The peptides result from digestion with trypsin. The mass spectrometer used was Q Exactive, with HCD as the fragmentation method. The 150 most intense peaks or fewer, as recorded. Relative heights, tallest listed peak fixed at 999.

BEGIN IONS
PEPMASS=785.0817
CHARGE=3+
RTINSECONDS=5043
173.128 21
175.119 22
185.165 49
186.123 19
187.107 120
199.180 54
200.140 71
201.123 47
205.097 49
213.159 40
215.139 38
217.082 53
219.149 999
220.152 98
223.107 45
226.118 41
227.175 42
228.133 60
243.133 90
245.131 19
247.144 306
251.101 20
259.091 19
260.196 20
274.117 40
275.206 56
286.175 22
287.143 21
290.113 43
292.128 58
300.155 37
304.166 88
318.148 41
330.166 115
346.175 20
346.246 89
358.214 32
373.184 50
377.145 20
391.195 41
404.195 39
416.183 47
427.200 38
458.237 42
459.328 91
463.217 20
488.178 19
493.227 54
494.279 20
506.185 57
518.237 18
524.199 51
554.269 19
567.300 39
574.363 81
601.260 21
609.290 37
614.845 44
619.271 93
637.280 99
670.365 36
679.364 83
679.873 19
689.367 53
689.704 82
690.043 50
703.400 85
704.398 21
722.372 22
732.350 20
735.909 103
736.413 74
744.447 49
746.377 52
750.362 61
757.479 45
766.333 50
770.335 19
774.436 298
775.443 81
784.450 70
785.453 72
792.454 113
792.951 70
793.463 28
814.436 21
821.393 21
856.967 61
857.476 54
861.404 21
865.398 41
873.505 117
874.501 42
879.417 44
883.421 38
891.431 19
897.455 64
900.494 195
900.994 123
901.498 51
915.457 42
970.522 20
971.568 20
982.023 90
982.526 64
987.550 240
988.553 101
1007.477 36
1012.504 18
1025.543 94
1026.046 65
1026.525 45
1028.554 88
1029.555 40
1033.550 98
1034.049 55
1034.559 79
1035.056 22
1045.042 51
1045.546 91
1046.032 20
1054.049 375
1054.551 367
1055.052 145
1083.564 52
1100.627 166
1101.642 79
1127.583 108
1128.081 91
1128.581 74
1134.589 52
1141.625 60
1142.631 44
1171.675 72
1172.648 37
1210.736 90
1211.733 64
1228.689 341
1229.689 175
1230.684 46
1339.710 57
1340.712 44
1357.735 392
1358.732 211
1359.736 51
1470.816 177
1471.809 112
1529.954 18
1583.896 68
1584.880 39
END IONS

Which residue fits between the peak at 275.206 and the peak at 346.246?
The spacing of 71.040 matches alanine (A), whose residue mass is 71.037.

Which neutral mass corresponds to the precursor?
Mass (neutral) 2352.223 Da, computed as (m/z − 1.00728) × 3.

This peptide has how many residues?
22 residues.

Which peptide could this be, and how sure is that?
  VFGSYSELIEGALNVAEDIAKK (prob. 0.99)

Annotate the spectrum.
a2 = 219.149, y13 = 1357.735, y20^2+ = 1054.049, y20^2+ iso1 = 1054.551, y12 = 1228.689, b2 = 247.144, y7 = 774.436, y9 = 987.550, y13 iso1 = 1358.732, y17^2+ = 900.494, y14 = 1470.816, y12 iso1 = 1229.689, y10 = 1100.627, y20^2+ iso2 = 1055.052, y17^2+ iso1 = 900.994, y8 = 873.505, internal SEL = 330.166, y15^2+ = 792.454, y14 iso1 = 1471.809, y21^2+ = 1127.583, y14^2+ = 735.909, y9 iso1 = 988.553, a2 iso1 = 220.152, y19^2+ = 1025.543, y20-NH3^2+ = 1045.546, y21^2+ iso1 = 1128.081, y4 = 459.328, internal EL = 243.133, y18^2+ = 982.023, y3 = 346.246, b3 = 304.166, y6 = 703.400, y13^2+ = 679.364, y5 = 574.363, y7 iso1 = 775.443, y21^2+ iso2 = 1128.581, y14^2+ iso1 = 736.413, y11 = 1171.675, internal AK = 200.140, y15^2+ iso1 = 792.951, y15 = 1583.896, y19^2+ iso1 = 1026.046, y18^2+ iso1 = 982.526, y16^2+ = 856.967, internal LN = 228.133, internal FGS = 292.128, y13-H2O = 1339.710, y2 = 275.206, internal LI-CO = 199.180, y16^2+ iso1 = 857.476, internal YSEL = 493.227, internal SE = 217.082, y13 iso2 = 1359.736, y17^2+ iso2 = 901.498, y20-H2O^2+ = 1045.042, b4-H2O = 373.184, internal FG = 205.097, y12 iso2 = 1230.684, internal SY-CO = 223.107, y12^2+ = 614.845, y13-H2O iso1 = 1340.712, internal LI = 227.175, y8 iso1 = 874.501, b8-H2O = 865.398, b4 = 391.195, internal FGS-H2O = 274.117, internal EL-CO = 215.139, b8 = 883.421, internal IEG = 300.155, y13-H2O^2+ = 670.365, y6 iso1 = 704.398, y9-NH3 = 970.522, y9^2+ = 494.279, internal SY = 251.101, b5 = 554.269, b7 = 770.335